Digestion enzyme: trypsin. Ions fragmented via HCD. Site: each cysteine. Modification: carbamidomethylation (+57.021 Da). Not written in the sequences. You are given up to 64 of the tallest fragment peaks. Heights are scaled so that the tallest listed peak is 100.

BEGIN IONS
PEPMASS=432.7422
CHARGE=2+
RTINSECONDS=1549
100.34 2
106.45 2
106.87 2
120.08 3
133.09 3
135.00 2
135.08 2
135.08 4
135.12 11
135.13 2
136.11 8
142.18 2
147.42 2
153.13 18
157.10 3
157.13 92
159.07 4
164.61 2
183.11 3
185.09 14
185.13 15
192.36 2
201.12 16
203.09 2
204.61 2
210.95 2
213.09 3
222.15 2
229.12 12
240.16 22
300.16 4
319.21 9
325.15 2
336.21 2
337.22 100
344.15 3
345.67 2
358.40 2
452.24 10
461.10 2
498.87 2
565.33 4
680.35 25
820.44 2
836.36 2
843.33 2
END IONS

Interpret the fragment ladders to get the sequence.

The precursor m/z of 432.7422 at charge 2+ translates to a neutral mass of 863.470 Da.

Reading the y ions from the C-terminus, with water plus a proton (19.018) as the start:
y1 153.13: +134.11 = K(+6.02)
y2 240.16: +87.03 = S
y3 337.22: +97.06 = P
y4 452.24: +115.02 = D
y5 565.33: +113.09 = L/I
y6 680.35: +115.02 = D
Spacing between the final y ion and MH+: 184.13 = a gap that may be A + L/I (this step gives no order)

With a proton (1.007) as the starting point, the b ladder from the N-terminus reads:
b2 185.13: +184.12 = a gap that may be A + L/I (this step gives no order)
b3 300.16: +115.03 = D

The steps fix [184.12 Da]DLDPSK[Label:13C(6)], where a mass stands for residues that they leave open. Each L may be isoleucine.

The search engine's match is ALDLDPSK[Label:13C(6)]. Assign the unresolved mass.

- AL: calculated 184.121, observed 184.12
Its calculated mass is 863.470 Da, and the precursor gives 863.470.

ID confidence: 99%
Annotated peaks: 135.12 y_1-18 | 136.11 y_1-17 | 153.13 y_1 | 157.10 int PS-28 | 157.13 a_2 | 185.09 int PS | 185.13 b_2 | 201.12 int LD-28 | 213.09 int DP | 222.15 y_2-18 | 229.12 int LD | 240.16 y_2 | 300.16 b_3 | 319.21 y_3-18 | 337.22 y_3 | 344.15 int DLD | 452.24 y_4 | 565.33 y_5 | 680.35 y_6